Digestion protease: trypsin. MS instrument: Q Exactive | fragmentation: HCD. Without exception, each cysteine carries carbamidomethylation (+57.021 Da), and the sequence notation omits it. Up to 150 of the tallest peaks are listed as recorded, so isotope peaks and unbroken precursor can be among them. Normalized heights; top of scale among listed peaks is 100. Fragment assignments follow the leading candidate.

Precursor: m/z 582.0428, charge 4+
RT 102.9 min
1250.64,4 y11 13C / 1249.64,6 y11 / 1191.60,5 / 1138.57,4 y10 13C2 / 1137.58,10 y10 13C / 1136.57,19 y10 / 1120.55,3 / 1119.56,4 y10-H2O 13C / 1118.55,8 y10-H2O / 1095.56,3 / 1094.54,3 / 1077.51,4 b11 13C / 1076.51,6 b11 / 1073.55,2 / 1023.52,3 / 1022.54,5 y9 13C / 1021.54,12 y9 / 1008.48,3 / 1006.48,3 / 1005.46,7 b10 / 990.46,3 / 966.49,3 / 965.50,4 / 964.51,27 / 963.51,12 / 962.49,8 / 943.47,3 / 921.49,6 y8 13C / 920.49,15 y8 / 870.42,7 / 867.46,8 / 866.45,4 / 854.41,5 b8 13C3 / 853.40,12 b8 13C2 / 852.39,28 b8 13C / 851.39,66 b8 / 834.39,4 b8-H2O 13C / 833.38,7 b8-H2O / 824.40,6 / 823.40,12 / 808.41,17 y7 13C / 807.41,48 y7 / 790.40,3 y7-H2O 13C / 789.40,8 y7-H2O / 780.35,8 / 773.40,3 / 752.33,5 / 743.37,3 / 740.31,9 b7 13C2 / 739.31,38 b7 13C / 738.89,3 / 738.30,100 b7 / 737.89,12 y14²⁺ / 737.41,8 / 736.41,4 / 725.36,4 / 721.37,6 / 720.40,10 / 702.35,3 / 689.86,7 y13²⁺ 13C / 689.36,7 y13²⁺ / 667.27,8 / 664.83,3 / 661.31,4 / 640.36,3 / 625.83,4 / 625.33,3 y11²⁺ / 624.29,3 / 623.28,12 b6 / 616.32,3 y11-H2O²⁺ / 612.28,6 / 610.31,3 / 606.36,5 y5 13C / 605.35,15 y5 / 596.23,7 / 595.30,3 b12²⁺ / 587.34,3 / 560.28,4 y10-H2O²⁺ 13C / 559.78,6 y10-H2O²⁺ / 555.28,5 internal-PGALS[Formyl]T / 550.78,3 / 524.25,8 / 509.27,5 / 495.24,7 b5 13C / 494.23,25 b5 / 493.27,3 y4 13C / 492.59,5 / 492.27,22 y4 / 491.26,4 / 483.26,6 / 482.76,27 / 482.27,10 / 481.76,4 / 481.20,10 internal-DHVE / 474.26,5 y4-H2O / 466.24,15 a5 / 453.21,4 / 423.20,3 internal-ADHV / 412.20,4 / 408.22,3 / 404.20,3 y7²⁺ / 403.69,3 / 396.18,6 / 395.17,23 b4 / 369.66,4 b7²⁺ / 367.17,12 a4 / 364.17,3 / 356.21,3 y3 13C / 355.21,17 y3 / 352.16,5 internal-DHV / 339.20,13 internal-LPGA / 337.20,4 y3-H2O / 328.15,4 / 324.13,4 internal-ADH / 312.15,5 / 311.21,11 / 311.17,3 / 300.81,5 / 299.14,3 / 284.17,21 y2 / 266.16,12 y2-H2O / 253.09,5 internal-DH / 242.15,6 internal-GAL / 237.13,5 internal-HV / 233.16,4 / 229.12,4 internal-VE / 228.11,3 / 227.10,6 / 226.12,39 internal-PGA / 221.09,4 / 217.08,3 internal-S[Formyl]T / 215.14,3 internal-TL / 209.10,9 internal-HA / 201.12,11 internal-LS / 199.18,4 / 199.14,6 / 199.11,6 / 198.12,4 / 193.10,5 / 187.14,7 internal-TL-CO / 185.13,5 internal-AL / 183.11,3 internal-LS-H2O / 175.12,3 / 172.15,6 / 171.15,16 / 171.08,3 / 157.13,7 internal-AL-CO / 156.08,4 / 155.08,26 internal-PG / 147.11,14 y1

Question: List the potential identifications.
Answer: AADHVEDLPGALS[Formyl]TLSDLHAHK (high, 85%); else AADHVEDLPGALST[Formyl]LSDLHAHK (very low, 5%)
Positional isomers that this scan does not fully resolve.